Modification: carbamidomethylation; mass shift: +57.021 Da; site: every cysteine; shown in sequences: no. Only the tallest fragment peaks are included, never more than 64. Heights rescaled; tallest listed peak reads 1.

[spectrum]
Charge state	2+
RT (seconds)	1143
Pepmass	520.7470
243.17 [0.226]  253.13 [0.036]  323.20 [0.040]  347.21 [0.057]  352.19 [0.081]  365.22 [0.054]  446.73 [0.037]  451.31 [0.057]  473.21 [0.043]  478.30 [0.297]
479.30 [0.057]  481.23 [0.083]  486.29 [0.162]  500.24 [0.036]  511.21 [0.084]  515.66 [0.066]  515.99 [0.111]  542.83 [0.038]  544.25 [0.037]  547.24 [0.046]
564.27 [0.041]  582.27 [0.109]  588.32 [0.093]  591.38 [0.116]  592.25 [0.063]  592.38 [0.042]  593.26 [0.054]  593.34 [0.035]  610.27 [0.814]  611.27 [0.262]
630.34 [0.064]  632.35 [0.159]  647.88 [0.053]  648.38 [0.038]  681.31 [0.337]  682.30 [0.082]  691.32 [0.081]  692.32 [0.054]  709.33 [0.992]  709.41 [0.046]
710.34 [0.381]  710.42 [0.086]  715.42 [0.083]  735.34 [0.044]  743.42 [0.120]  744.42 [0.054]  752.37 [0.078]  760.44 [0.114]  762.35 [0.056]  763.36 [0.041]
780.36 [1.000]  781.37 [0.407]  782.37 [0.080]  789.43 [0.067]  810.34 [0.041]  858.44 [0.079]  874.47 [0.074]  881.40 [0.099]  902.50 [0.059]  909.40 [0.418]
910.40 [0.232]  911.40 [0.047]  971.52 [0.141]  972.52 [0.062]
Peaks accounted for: 243.17 [y2-H2O], 352.19 [b3], 481.23 [b4], 582.27 [a5], 610.27 [b5], 611.27 [b5 M+1], 691.32 [b6-H2O], 709.33 [b6], 752.37 [a7], 762.35 [b7-H2O], 780.36 [b7], 781.37 [b7 M+1], 881.40 [a8], 909.40 [b8], 910.40 [b8 M+1]
Possible peptides:
- VHDEEVAEL 99%
Calculated mass: 1039.4822 Da | Precursor mass error: -2.6 ppm | Backbone bonds with an ion: 6 of 8 | Source protein: Alpha-internexin (INA, Q16352) | Neutral mass: 1039.479 Da | Residues whose order the peaks leave open: V1-D3

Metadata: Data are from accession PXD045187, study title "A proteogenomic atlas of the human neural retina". Sample origin: Homo sapiens. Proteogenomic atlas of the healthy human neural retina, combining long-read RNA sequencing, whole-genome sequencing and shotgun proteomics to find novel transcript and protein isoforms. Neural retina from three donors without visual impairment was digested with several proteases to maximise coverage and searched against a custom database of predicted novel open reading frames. Sample details: material: neural retina; clinical group: healthy (no visual impairment). The protease used was chymotrypsin. These spectra were measured on timsTOF Pro 2. Low-resolution MS/MS; allow 0.5 m/z on fragment masses.